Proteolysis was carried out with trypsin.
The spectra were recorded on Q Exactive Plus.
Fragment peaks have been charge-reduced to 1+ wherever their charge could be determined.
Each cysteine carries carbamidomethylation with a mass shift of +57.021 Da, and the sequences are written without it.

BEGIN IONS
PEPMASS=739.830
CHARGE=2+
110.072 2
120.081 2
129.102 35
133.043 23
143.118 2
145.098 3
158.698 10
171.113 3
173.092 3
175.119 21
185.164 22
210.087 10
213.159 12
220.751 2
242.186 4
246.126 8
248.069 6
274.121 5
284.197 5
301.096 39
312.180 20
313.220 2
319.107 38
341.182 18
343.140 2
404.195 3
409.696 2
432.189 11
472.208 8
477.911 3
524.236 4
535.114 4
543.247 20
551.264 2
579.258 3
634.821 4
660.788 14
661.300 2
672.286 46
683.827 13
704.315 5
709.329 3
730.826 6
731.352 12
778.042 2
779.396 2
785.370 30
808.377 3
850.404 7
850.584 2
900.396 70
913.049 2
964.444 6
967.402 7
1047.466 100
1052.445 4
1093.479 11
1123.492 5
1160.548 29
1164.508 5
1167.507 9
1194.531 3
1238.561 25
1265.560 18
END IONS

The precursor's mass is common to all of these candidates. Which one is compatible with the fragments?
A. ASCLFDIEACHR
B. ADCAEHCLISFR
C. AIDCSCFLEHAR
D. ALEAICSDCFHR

The peptide is ASCLFDIEACHR (A). Matched b and y ion counts: 15 for A, 2 for B, 3 for C and 3 for D.

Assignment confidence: firm
Peaks accounted for:
Imm-H 110.072
Imm-F 120.081
Imm-C(cam) 133.043
y(1) 175.119
int(CL-CO) 246.126
int(SC) 248.069
int(CL) 274.121
b(3)-H2O 301.096
y(2) 312.180
b(3) 319.107
a(4) 404.195
b(4) 432.189
y(3) 472.208
y(8)++ 524.236
y(4) 543.247
a(5) 551.264
b(5) 579.258
y(10)++ 660.788
y(5) 672.286
y(11)++ 704.315
parent-H2O++ 730.826
y(6) 785.370
y(7) 900.396
y(8) 1047.466
y(9) 1160.548